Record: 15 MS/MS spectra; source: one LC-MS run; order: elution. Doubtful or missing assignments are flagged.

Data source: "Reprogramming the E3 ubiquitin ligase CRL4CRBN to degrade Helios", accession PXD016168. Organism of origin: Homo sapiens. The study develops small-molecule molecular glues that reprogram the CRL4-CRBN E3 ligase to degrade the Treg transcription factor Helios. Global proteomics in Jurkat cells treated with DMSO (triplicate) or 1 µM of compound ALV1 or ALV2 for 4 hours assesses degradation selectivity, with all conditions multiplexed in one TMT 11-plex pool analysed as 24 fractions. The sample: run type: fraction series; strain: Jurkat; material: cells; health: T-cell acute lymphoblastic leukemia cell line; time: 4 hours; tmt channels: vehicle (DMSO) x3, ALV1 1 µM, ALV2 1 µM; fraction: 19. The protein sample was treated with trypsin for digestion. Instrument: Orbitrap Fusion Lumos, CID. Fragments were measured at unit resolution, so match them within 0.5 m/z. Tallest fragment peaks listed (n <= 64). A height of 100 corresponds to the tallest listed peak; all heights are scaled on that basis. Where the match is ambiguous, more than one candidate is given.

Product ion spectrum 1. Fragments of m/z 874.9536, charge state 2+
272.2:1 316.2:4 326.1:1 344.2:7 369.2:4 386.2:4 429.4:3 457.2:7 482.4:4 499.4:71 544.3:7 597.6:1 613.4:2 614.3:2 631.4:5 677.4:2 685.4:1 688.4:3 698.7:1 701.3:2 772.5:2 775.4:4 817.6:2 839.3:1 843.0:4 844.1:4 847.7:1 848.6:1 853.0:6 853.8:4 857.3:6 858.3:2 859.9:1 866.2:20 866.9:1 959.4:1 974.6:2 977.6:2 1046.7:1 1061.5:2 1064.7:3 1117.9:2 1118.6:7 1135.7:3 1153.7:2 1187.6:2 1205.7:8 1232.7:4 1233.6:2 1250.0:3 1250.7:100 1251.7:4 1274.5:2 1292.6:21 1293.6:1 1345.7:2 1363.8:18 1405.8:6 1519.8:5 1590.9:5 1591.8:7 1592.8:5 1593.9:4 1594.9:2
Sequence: [+229.1629]-NISSGSTTSADLPNR
Certainty: 0.99
Fragment annotation: a1+ at 316.2, b1+ at 344.2, y3-NH3+ at 369.2, y3+ at 386.2, a2+ at 429.4, b2+ at 457.2, y4-NH3+ at 482.4, y4+ at 499.4, b3+ at 544.3, b4-H2O+ at 613.4, b4+ at 631.4, y6+ at 685.4, b5+ at 688.4, y7+ at 772.5, b6+ at 775.4, precursor-H2O++ at 866.2, b8+ at 977.6, b9+ at 1064.7, b10+ at 1135.7, y12-H2O+ at 1187.6, y12+ at 1205.7, b11-H2O+ at 1232.7, b11+ at 1250.7, b11+ M+1 at 1251.7, y13+ at 1292.6, y13+ M+1 at 1293.6, b12+ at 1363.8, y14+ at 1405.8

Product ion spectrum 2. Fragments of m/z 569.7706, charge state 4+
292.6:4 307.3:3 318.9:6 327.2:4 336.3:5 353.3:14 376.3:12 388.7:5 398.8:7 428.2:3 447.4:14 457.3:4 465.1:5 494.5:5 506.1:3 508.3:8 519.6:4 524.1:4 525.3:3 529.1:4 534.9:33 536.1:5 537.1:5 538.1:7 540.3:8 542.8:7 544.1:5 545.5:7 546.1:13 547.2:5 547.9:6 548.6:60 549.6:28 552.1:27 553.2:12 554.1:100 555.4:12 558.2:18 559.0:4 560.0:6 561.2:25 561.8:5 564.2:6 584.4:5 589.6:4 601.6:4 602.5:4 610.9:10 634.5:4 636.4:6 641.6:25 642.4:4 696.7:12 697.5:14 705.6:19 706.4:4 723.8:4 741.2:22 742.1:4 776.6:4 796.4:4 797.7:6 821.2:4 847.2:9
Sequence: [+229.1629]-M[+15.9949]MQC[+57.0215]AQC[+57.0215]DHWVHAK[+229.1629]
Certainty: 0.65
Other possibilities: [+229.1629]-MM[+15.9949]QC[+57.0215]AQC[+57.0215]DHWVHAK[+229.1629] (0.35)
Positional isomers that this scan does not fully resolve.
Fragment annotation for the first candidate: y1+ at 376.3, y2+ at 447.4, b2+ at 508.3, y7++ at 561.2, y3+ at 584.4, b12+++ at 610.9, b3+ at 636.4, y8++ at 641.6, y9++ at 705.6, y10++ at 741.2, b4+ at 796.4, b11++ at 847.2

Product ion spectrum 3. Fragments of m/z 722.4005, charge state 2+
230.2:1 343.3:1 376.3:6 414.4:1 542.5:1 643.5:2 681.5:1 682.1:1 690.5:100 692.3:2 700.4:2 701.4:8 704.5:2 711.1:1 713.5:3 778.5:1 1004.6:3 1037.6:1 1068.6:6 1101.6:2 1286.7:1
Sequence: [+229.1629]-LAQTYM[+15.9949]DK[+229.1629]
Certainty: 0.90
Fragment annotation: b1+ at 343.3, y1+ at 376.3, b2+ at 414.4, b3+ at 542.5, b4+ at 643.5, precursor-H2O++ at 713.5, b7+ at 1068.6

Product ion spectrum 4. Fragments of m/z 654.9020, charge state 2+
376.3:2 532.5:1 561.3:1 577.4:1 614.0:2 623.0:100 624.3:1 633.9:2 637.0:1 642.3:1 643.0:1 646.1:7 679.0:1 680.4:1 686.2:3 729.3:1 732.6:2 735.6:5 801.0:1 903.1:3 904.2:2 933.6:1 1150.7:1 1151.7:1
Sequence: [+229.1629]-TM[+15.9949]VSLGVK[+229.1629]
Certainty: 0.90
Fragment annotation: y1+ at 376.3, y3+ at 532.5, precursor-H2O++ at 646.1, b7+ at 933.6

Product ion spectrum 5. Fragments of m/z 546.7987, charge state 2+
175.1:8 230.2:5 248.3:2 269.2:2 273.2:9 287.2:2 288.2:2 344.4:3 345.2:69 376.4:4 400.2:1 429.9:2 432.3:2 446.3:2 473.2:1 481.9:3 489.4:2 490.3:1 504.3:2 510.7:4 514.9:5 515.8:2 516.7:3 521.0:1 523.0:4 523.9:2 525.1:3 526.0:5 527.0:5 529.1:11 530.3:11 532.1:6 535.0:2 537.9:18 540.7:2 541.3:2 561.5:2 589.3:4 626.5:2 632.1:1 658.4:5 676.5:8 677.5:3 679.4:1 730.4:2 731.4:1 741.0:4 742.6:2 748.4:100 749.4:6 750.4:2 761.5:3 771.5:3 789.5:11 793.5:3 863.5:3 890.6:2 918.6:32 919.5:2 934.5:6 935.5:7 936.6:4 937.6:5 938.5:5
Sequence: [+229.1629]-DPFSIER
Certainty: 0.90
Fragment annotation: y1+ at 175.1, y2-NH3+ at 287.2, b1+ at 345.2, y4+ at 504.3, precursor-H2O++ at 537.9, b3+ at 589.3, b4-H2O+ at 658.4, b4+ at 676.5, b4+ M+1 at 677.5, y6-H2O+ at 730.4, y6+ at 748.4, y6+ M+1 at 749.4, a5+ at 761.5, b5-H2O+ at 771.5, b5+ at 789.5, b6+ at 918.6, b6+ M+1 at 919.5

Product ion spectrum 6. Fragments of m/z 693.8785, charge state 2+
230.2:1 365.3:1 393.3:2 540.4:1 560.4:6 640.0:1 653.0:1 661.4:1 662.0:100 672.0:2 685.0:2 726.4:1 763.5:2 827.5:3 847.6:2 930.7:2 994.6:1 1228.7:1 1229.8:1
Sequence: [+229.1629]-YM[+15.9949]WTPSK[+229.1629]
Certainty: 0.90
Fragment annotation: a1+ at 365.3, b1+ at 393.3, b2+ at 540.4, y3+ at 560.4, precursor-H2O++ at 685.0, b3+ at 726.4, b4+ at 827.5, y5+ at 847.6

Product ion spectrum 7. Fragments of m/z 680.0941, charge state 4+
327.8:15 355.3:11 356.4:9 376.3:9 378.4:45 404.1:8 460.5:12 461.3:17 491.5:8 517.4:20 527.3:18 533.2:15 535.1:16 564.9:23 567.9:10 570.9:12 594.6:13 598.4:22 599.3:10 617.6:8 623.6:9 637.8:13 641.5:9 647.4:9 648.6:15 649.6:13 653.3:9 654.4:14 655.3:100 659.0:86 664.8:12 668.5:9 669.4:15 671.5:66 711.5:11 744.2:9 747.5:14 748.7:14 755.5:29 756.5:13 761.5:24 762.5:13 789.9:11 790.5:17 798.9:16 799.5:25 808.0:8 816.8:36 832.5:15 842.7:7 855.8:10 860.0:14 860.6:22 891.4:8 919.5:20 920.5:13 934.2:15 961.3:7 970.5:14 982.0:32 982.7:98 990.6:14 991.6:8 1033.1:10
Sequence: [+229.1629]-SSLHTPFSPNSETLASAYHANTR
Certainty: 0.99
Fragment annotation: b4++ at 327.8, a2+ at 376.3, b5++ at 378.4, y8++ at 460.5, y4+ at 461.3, b3+ at 517.4, y5+ at 598.4, y5+ M+1 at 599.3, b4+ at 654.4, y18+++ at 655.3, b5+ at 755.5, b5+ M+1 at 756.5, y6+ at 761.5, y6+ M+1 at 762.5, y15++ at 816.8, y7+ at 832.5, y16++ at 860.0, y8+ at 919.5, y8+ M+1 at 920.5, y18++ at 982.0, y9+ at 990.6, y9+ M+1 at 991.6

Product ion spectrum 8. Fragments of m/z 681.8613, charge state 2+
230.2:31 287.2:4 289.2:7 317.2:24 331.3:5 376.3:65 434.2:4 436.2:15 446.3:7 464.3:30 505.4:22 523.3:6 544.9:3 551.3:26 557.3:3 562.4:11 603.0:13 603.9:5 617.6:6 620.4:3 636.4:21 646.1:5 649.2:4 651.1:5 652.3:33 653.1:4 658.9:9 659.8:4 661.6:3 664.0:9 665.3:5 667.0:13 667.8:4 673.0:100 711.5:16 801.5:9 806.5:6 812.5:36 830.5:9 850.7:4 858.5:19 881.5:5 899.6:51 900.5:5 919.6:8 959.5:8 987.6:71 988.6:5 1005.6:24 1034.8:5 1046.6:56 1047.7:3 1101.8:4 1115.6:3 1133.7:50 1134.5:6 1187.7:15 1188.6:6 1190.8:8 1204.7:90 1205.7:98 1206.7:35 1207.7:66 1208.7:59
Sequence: [+229.1629]-SFSC[+57.0215]FEK[+229.1629]
Certainty: 0.99
Fragment annotation: a1+ at 289.2, b1+ at 317.2, y1+ at 376.3, a2+ at 436.2, b2-H2O+ at 446.3, b2+ at 464.3, y2+ at 505.4, a3+ at 523.3, b3+ at 551.3, y3+ at 652.3, precursor-H2O++ at 673.0, b4+ at 711.5, y4+ at 812.5, b5+ at 858.5, y5-H2O+ at 881.5, y5+ at 899.6, y5+ M+1 at 900.5, a6+ at 959.5, b6+ at 987.6, b6+ M+1 at 988.6, y6+ at 1046.6, y6+ M+1 at 1047.7

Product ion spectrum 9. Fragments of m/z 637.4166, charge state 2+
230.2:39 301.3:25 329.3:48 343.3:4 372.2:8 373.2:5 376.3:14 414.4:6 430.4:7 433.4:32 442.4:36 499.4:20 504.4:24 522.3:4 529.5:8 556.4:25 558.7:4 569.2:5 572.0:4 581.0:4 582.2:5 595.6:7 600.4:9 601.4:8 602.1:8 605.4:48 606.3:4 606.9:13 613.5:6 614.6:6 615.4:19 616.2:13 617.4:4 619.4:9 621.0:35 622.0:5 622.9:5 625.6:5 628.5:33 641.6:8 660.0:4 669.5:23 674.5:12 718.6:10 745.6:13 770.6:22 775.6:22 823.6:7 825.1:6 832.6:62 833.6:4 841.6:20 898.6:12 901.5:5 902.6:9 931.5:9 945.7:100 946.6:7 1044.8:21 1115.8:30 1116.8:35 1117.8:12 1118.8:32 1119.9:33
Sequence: [+229.1629]-VLGGITAGK[+229.1629]
Certainty: 0.99
Fragment annotation: a1+ at 301.3, b1+ at 329.3, y1+ at 376.3, a2+ at 414.4, y2+ at 433.4, b2+ at 442.4, b3+ at 499.4, y3+ at 504.4, b4+ at 556.4, y4+ at 605.4, y4+ M+1 at 606.3, precursor-H2O++ at 628.5, b5+ at 669.5, y5+ at 718.6, b6+ at 770.6, y6+ at 775.6, b7-H2O+ at 823.6, y7+ at 832.6, y7+ M+1 at 833.6, b7+ at 841.6, b8+ at 898.6, y8+ at 945.7, y8+ M+1 at 946.6

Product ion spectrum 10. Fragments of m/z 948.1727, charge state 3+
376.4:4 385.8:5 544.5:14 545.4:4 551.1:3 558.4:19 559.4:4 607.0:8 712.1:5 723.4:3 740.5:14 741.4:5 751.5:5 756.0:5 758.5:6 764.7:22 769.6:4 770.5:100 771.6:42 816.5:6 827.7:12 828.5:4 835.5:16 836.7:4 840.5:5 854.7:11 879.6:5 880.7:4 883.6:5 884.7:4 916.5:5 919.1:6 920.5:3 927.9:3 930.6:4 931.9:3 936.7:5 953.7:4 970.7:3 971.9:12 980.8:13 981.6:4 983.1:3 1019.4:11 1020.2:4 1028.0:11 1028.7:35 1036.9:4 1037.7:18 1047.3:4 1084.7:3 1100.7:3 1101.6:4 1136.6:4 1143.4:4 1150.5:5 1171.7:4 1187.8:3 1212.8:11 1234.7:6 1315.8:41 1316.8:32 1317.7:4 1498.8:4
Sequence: [+229.1629]-LSQPGQLM[+15.9949]SQPSTASNSLPEPAK[+229.1629]
Certainty: 0.99
Fragment annotation: y1+ at 376.4, y5++ at 385.8, y3+ at 544.5, y3+ M+1 at 545.4, b3+ at 558.4, b3+ M+1 at 559.4, y13++ at 764.7, y5+ at 770.5, y5+ M+1 at 771.6, b14-H2O++ at 827.7, b6+ at 840.5, y6+ at 883.6, y7+ at 970.7, b17-H2O++ at 971.9, b17++ at 980.8, b18-H2O++ at 1028.0, y8+ at 1084.7, b8+ at 1100.7, y20++ at 1143.4, y9+ at 1171.7, b9+ at 1187.8, b10+ at 1315.8, b10+ M+1 at 1316.8

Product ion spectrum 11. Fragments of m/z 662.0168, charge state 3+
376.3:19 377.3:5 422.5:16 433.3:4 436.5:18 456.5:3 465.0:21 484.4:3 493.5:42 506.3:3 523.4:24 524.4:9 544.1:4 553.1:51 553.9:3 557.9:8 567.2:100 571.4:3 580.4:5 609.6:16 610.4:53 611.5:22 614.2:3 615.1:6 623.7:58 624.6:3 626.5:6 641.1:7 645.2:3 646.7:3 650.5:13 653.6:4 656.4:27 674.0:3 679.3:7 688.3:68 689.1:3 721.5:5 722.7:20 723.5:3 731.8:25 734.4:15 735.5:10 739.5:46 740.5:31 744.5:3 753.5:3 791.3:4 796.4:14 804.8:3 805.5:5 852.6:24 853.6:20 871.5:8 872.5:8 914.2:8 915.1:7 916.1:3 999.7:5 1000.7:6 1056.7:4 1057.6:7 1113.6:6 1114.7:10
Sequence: [+229.1629]-FENGGHGGFLESFK[+229.1629]
Certainty: 0.99
Fragment annotation: y1+ at 376.3, b6++ at 436.5, b7++ at 465.0, b8++ at 493.5, y2+ at 523.4, y2+ M+1 at 524.4, b9++ at 567.2, y3+ at 610.4, y3+ M+1 at 611.5, b10++ at 623.7, precursor-H2O+++ at 656.4, b11++ at 688.3, y4-H2O+ at 721.5, b5+ at 734.4, b5+ M+1 at 735.5, y4+ at 739.5, y5+ at 852.6, b6+ at 871.5, y6+ at 999.7, y7+ at 1056.7, y8+ at 1113.6, b9-H2O+ at 1114.7

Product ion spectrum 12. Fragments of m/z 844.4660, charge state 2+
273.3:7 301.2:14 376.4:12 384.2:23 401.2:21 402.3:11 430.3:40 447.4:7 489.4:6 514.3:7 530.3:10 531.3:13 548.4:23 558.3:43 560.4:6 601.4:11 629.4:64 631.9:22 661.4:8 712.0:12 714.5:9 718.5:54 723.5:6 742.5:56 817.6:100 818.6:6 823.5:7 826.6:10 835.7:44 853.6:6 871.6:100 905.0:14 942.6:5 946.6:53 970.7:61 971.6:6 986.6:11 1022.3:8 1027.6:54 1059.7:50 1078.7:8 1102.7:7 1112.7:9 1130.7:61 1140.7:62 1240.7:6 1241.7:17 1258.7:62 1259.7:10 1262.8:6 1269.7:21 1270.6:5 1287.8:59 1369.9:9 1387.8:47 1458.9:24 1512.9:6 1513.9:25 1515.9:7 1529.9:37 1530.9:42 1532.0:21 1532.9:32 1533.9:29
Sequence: [+229.1629]-AEQAIEVGIFPER
Certainty: 0.99
Fragment annotation: a1+ at 273.3, b1+ at 301.2, y3-NH3+ at 384.2, y3+ at 401.2, b2+ at 430.3, a3+ or y4-H2O+ at 530.3, y4-NH3+ at 531.3, y4+ at 548.4, b3+ at 558.3, a4+ at 601.4, b4+ at 629.4, y5+ at 661.4, a5+ at 714.5, y6+ at 718.5, b5+ at 742.5, y7+ at 817.6, y7+ M+1 at 818.6, precursor-H2O++ at 835.7, b6-H2O+ at 853.6, b6+ at 871.6, a7+ at 942.6, y8+ at 946.6, b7+ at 970.7, b7+ M+1 at 971.6, b8+ at 1027.6, y9+ at 1059.7, y10-H2O+ or a9+ at 1112.7, y10+ at 1130.7, b9+ at 1140.7, y11-H2O+ at 1240.7, y11-NH3+ at 1241.7, y11+ at 1258.7, y11+ M+1 at 1259.7, b10+ at 1287.8, y12-H2O+ at 1369.9, y12+ at 1387.8, b12+ at 1513.9

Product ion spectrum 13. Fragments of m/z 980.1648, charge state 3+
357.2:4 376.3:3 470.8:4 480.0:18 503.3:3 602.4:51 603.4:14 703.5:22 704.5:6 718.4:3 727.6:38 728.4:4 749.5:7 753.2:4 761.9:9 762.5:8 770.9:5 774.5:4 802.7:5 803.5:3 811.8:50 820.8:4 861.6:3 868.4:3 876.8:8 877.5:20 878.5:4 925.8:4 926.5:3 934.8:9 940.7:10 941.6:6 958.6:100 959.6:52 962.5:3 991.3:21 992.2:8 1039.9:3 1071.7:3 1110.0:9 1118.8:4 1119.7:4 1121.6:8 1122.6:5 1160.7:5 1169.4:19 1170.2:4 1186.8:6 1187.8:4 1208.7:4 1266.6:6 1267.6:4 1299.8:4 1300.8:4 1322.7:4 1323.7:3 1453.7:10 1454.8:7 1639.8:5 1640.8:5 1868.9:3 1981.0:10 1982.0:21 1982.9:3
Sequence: [+229.1629]-DASVFQDESNMSVLDIPSATPEK[+229.1629]
Certainty: 0.99
Fragment annotation: y1+ at 376.3, y7++ at 480.0, b3+ at 503.3, y3+ or b4+ at 602.4, y4+ at 703.5, y4+ M+1 at 704.5, b11-H2O++ at 718.4, b11++ at 727.6, b5+ at 749.5, b12-H2O++ at 761.9, b12++ at 770.9, y5+ at 774.5, b13-H2O++ at 811.8, y6+ at 861.6, b14++ at 876.8, b6+ at 877.5, b6+ M+1 at 878.5, b15++ at 934.8, y7-H2O+ at 940.7, y7+ at 958.6, y7+ M+1 at 959.6, b16++ at 991.3, y8+ at 1071.7, b19-H2O++ or b19-NH3++ at 1110.0, b19++ at 1118.8, b8+ at 1121.6, b8+ M+1 at 1122.6, y19++ or b20++ at 1169.4, y9+ at 1186.8, y9+ M+1 at 1187.8, b9+ at 1208.7, y10+ at 1299.8, y10+ M+1 at 1300.8, b10+ at 1322.7, b10+ M+1 at 1323.7, b11+ at 1453.7, b11+ M+1 at 1454.8, b13+ at 1639.8, b13+ M+1 at 1640.8, b16+ at 1981.0

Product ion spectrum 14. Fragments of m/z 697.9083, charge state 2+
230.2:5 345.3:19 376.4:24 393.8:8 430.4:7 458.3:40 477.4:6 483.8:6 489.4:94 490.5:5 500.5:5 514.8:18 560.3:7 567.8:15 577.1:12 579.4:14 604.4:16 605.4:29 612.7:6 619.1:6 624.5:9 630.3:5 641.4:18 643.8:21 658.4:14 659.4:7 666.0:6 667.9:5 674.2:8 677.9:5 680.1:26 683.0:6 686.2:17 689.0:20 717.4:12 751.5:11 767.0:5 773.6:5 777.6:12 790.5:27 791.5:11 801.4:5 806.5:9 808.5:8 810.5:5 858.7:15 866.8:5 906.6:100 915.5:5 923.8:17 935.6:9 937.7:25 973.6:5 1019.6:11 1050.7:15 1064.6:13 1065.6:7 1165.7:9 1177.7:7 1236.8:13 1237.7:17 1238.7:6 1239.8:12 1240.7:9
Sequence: [+229.1629]-DLFWDIK[+229.1629]
Certainty: 0.99
Fragment annotation: b1+ at 345.3, y1+ at 376.4, a2+ at 430.4, b2+ at 458.3, y2+ at 489.4, y2+ M+1 at 490.5, y3+ at 604.4, b3+ at 605.4, precursor-H2O++ at 689.0, y4+ at 790.5, b4+ at 791.5, b5+ at 906.6, y5+ at 937.7, b6+ at 1019.6, y6+ at 1050.7

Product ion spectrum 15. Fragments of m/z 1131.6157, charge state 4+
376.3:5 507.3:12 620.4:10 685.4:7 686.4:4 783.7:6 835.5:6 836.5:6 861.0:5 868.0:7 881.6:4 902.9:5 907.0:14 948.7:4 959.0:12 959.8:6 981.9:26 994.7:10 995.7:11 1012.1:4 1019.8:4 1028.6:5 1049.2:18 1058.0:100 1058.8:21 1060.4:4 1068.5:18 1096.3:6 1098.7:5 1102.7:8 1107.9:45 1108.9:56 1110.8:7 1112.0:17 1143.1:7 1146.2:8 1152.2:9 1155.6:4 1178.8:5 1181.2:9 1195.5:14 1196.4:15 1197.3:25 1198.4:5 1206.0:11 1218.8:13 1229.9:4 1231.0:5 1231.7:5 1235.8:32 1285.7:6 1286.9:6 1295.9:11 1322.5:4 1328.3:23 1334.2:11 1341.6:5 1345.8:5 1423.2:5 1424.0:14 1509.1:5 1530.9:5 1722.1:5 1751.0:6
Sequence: [+229.1629]-EAPSAPVILPSAEQTTLEASSTPADMQNILAVLLSQLMK[+229.1629]
Certainty: 0.90
Fragment annotation: y1+ at 376.3, y2+ at 507.3, y3+ at 620.4, b5+ at 685.4, y5+ at 835.5, b7+ at 881.6, y6+ at 948.7, b8+ at 994.7, y17++ at 1058.0, b19++ at 1068.5, b20-H2O++ at 1102.7, b9+ at 1107.9, b20++ at 1112.0, b21-H2O++ at 1146.2, y20++ at 1195.5, b22++ at 1206.0, y21++ at 1231.0, y9+ at 1231.7